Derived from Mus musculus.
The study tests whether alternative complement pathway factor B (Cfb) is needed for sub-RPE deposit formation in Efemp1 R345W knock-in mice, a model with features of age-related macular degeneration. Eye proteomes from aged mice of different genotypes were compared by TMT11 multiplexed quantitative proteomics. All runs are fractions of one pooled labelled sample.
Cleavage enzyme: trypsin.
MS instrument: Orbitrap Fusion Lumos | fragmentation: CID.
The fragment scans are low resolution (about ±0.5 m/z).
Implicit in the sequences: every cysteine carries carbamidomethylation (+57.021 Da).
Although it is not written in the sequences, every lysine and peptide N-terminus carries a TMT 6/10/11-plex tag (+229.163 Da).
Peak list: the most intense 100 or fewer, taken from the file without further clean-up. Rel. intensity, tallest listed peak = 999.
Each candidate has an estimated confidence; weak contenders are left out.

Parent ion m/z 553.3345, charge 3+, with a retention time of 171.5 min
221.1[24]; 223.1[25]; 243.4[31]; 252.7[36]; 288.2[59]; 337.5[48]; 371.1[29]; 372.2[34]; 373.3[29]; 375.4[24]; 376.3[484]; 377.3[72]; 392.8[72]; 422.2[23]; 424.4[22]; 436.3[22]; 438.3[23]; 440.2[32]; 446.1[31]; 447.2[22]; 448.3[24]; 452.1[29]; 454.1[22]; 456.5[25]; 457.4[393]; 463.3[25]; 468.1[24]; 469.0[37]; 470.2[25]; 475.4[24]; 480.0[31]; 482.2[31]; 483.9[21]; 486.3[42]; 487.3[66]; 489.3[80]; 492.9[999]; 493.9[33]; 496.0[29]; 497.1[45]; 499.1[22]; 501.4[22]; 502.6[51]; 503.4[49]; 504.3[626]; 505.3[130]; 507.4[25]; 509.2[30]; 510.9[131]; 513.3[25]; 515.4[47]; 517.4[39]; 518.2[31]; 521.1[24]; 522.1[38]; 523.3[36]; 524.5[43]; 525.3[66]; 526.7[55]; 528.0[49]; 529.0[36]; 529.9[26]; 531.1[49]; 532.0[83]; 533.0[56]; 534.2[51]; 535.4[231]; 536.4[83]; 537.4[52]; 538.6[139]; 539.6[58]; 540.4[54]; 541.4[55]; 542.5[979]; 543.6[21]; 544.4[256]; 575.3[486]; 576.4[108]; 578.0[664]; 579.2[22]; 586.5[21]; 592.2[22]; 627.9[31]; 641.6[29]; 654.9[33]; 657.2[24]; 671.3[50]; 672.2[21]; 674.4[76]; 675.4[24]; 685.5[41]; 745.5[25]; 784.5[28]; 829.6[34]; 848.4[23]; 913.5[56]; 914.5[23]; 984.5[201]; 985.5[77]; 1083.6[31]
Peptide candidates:
1. LQAELEAVAQK | 99%
Molecular formula: C68[13C]8H130N16[15N]2O22
Mass error: +0.0 ppm
Share of listed intensity explained: 62%
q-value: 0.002
Protein match: Envoplakin (Evpl, Q9D952)
Position in protein: 990-1000
Measured neutral mass: 1656.982 Da
Assignments:
492.9 → b7 2+
542.5 → b8 2+
578.0 → b9 2+
504.3 → y2
575.3 → y3
376.3 → y1
457.4 → b6 2+
984.5 → b7
505.3 → y2 13C
576.4 → y3 13C
985.5 → b7 13C
674.4 → y4
377.3 → y1 13C
525.3 → b3-NH3
913.5 → b6
671.3 → b4
1083.6 → b8
784.5 → b5
745.5 → y5
675.4 → y4 13C
914.5 → b6 13C
672.2 → b4 13C